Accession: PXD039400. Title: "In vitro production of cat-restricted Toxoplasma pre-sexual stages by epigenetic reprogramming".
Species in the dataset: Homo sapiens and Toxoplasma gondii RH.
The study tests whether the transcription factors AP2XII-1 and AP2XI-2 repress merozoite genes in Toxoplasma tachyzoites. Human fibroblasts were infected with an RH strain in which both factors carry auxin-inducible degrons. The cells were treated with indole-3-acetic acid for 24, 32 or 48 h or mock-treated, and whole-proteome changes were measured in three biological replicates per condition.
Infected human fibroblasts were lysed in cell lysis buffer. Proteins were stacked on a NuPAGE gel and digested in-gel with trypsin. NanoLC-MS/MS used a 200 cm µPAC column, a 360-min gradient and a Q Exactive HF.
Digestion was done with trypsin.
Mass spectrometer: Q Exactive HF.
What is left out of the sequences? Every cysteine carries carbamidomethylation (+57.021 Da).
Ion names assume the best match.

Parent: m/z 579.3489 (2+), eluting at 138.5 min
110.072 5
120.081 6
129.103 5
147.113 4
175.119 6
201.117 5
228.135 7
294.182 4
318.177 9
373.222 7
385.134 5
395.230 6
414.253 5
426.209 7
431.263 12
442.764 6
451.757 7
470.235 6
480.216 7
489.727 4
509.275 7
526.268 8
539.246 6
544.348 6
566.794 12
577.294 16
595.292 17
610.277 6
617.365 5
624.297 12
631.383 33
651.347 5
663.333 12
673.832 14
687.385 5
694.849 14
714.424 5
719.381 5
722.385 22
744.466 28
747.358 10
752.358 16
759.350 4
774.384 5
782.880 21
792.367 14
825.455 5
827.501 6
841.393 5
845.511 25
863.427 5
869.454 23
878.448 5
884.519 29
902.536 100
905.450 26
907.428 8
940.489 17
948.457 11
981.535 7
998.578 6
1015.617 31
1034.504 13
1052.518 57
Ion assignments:
* 147.113 = y1
* 318.177 = y3
* 431.263 = y4
* 544.348 = y5
* 631.383 = y6
* 744.466 = y7
* 845.511 = y8
* 902.536 = y9
* 1015.617 = y10
* 129.103 = y1-H2O
* 827.501 = y8-H2O
* 414.253 = y8-H2O(2+)
* 884.519 = y9-H2O
* 442.764 = y9-H2O(2+)
Candidate sequences:
* AALGTLSLLGNK, 99%
Modified residues: none | Elemental formula: C51H92N14O16 | Calculated monoisotopic mass: 1156.6816 Da | Precursor mass error: +1.4 ppm | Explained intensity: 37% | Taxon: Toxoplasma gondii | Precursor neutral mass: 1156.683 Da | Residues the ladder does not order: G10-N11